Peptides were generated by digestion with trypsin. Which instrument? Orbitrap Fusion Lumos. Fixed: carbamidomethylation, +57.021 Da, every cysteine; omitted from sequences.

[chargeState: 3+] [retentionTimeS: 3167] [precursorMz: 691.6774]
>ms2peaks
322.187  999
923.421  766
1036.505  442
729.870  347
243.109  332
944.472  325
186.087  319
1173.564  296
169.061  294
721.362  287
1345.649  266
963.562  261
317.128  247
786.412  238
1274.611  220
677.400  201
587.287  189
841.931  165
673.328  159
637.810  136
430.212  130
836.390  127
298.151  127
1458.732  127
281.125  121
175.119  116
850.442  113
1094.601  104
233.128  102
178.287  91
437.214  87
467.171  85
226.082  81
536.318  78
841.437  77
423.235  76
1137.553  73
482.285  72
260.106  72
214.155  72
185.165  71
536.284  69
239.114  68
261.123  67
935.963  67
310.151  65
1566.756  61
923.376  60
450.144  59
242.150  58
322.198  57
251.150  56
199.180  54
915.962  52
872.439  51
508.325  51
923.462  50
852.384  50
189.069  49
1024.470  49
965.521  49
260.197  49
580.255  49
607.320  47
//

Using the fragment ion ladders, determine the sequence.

In neutral form, the 3+ precursor at m/z 691.6774 has a mass of 2072.010 Da.

Start at 19.018 (water plus a proton) and follow the y series from the C-terminus:
y1 175.119: +156.101 = R
y2 322.187: +147.068 = F
y3 437.214: +115.027 = D
y4 536.284: +99.070 = V
y5 607.320: +71.036 = A
y6 721.362: +114.042 = N
y7 836.390: +115.028 = D
y8 923.421: +87.031 = S
y9 1036.505: +113.084 = L/I
y10 1173.564: +137.059 = H
y11 1274.611: +101.047 = T
y12 1345.649: +71.038 = A
y13 1458.732: +113.083 = L/I
From the final y ion to the full peptide (MH+): 614.29 = an unread stretch

For the b series, read from the N-terminus and start from a proton (1.007):
b2 186.087: +185.080 = a gap (could be A + N, or G + Q, in either order)
b3 243.109: +57.022 = G

Joining the ladders at b 243.109 and y 1458.732: 372.18 = an unread stretch

Result: [185.080]G[372.18]LATHLSDNAVDFR, incomplete where a mass is shown. Mass does not tell L from I, so L stands for either.

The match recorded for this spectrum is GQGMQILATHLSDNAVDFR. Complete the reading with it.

GQ accounts for the 185.080 gap (calc. 185.080).
MQI accounts for the 372.18 gap (calc. 372.183).
The whole peptide comes to 2072.011 Da, against 2072.010 measured.

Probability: 99%
Assigned peaks:
b2-NH3	169.061
y1	175.119
b2	186.087
int GM	189.069
int QI-CO	214.155
b3-NH3	226.082
int TH	239.114
int QI	242.150
b3	243.109
int HL	251.150
int MQ	260.106
int ATH	310.151
int QGM	317.128
y2	322.187
int LATH	423.235
int GMQI	430.212
y3	437.214
y4	536.284
y10++	587.287
y5	607.320
y11++	637.810
y12++	673.328
y6	721.362
y13++	729.870
y14++	786.412
y7	836.390
y15-H2O++	841.437
y15-NH3++	841.931
y15++	850.442
y16++	915.962
y8	923.421
y17-NH3++	935.963
y17++	944.472
y9	1036.505
y10	1173.564
y11	1274.611
y12	1345.649
y13	1458.732